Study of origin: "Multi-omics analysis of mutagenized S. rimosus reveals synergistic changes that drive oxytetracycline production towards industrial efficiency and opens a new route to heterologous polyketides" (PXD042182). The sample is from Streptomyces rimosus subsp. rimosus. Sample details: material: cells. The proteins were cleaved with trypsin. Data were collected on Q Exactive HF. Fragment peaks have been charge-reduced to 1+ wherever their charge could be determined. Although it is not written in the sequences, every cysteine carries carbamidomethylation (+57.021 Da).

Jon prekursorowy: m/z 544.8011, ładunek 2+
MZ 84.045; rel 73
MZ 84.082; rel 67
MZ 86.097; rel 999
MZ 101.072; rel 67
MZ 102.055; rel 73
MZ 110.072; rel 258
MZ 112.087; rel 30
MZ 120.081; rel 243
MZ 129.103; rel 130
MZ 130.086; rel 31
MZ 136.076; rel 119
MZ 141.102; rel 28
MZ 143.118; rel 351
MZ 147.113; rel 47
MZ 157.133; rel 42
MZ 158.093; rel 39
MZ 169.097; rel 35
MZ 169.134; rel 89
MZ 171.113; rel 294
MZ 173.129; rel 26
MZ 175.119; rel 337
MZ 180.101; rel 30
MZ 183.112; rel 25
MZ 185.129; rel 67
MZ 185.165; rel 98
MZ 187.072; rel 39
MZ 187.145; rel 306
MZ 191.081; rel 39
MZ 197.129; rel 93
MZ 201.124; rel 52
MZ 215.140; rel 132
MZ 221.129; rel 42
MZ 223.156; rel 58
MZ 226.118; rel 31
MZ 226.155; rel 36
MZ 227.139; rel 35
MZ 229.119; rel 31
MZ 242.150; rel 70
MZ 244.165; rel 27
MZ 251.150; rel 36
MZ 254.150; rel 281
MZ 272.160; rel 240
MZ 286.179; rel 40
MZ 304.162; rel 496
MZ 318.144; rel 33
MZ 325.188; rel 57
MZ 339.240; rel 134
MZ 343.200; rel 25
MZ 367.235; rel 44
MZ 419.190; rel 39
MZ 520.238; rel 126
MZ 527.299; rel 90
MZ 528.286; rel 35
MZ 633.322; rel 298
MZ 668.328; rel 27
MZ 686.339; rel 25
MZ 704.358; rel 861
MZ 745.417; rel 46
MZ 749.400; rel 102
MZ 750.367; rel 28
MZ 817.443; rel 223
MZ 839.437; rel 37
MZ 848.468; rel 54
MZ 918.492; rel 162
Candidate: GLTIALTDER (high)
Precursor error: +0.3 ppm; Share of listed intensity explained: 70%; Order not shown by the fragments: G1-L2
Assigned peaks: 175.119 -> y1, 304.162 -> y2, 419.190 -> y3, 520.238 -> y4, 633.322 -> y5, 704.358 -> y6, 817.443 -> y7, 918.492 -> y8, 171.113 -> b2, 272.160 -> b3, 158.093 -> y1-NH3, 254.150 -> b3-H2O, 367.235 -> b4-H2O, 143.118 -> a2, 244.165 -> a3, 157.133 -> IA-CO internal, 185.129 -> IA internal, 187.145 -> LT-CO internal, 197.129 -> LT-H2O internal, 215.140 -> LT internal, 286.179 -> TIA internal, 84.045 -> Imm-E-H2O, 86.097 -> Imm-L/I, 102.055 -> Imm-E, 112.087 -> Imm-R-NH3